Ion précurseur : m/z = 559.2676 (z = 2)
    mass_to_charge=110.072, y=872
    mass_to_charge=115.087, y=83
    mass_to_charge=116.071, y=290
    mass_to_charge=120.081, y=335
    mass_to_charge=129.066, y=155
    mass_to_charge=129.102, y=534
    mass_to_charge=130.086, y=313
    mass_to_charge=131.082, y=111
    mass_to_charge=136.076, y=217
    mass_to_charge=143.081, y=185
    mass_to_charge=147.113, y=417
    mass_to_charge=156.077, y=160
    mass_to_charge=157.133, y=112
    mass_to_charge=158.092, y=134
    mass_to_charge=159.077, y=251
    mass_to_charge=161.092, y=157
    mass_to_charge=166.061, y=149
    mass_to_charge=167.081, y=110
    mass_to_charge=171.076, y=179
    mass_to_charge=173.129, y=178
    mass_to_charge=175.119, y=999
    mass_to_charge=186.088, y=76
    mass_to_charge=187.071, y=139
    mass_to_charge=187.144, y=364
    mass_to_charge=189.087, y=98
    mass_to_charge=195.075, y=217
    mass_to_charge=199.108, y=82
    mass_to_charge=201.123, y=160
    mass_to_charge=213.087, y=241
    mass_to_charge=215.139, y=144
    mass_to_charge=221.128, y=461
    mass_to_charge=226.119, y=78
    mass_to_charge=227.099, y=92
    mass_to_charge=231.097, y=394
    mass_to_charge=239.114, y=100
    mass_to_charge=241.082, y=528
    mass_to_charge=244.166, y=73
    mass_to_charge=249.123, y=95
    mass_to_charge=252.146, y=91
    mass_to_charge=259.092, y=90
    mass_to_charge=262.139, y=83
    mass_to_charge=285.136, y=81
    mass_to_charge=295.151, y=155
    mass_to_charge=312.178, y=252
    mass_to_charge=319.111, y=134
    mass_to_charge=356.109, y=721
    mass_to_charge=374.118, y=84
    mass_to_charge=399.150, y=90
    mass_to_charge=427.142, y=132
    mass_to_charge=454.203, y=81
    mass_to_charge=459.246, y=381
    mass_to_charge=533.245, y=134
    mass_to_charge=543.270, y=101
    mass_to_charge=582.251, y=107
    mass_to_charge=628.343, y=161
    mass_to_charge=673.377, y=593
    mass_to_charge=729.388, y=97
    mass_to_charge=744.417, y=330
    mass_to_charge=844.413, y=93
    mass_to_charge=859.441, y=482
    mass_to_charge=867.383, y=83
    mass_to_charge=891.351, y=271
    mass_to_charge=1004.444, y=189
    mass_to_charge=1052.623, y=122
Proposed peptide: EEDALTFHR
Confidence: secure, 99%
Mods: none; Formula: C48H72N14O17; Theoretical neutral mass: 1116.5200 Da; Explained intensity: 56%; Backbone bonds with an ion: 6 of 8; Order not shown by the fragments: L5-T6
Peaks accounted for: imm. H = 110.072, imm. F = 120.081, y1-NH3 = 158.092, internal DA-CO = 159.077, y1 = 175.119, internal DA = 187.071, internal LT-CO = 187.144, internal LT = 215.139, internal TF-CO = 221.128, a2 = 231.097, b2-H2O = 241.082, internal TF = 249.123, b2 = 259.092, internal FH = 285.136, y2-NH3 = 295.151, y2 = 312.178, b3-H2O = 356.109, b3 = 374.118, b4-H2O = 427.142, y3 = 459.246, y4-NH3 = 543.270, y5 = 673.377, y6 = 744.417, y7 = 859.441

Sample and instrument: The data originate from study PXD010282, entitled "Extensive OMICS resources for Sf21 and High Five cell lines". Species in the dataset: Spodoptera frugiperda and Trichoplusia ni. Sample conditions: strain: Sf21; material: cells; extract: tryptic peptides, high pH reversed-phase prefractionated; method: MaxQuant Andromeda peak list, HCD FTMS. Digestion: trypsin. Note that fragments of known charge are reported as if singly charged.